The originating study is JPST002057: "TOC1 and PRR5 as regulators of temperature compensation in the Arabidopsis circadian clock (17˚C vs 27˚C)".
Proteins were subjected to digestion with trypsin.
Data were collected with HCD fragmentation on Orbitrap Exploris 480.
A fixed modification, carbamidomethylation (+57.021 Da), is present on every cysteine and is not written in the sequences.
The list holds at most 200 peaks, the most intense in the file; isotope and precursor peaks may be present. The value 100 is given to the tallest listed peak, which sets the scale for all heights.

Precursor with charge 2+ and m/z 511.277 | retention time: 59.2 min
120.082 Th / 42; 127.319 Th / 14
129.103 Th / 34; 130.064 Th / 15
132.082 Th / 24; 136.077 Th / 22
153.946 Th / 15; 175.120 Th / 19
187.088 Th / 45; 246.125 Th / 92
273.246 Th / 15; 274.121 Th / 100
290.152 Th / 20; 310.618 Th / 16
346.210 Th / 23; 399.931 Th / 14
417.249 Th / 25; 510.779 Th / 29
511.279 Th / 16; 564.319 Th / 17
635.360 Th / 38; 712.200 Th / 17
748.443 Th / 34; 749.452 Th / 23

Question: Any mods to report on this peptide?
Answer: No.

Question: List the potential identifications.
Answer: SWLAFAAQK
ID confidence: 99%

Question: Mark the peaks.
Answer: 346.210 y3, 417.249 y4, 564.319 y5, 635.360 y6, 748.443 y7, 274.121 b2, 129.103 y1-H2O, 246.125 a2, 511.279 parent(2+), 290.152 int(AFA), 120.082 Imm-F, 749.452 y7 isotope

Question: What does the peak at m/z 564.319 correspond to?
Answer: For m/z 564.319, the assignment is y5: the last 5 residues (FAAQK), charge 1+.

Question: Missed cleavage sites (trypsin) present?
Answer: Zero.

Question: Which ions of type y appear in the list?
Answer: y3, y4, y5, y6 and y7.

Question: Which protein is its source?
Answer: 5-methyltetrahydropteroyltriglutamate--homocysteine methyltransferase 1 (MS1, O50008), residues 349 to 357; number of other genes with the same peptide: 8.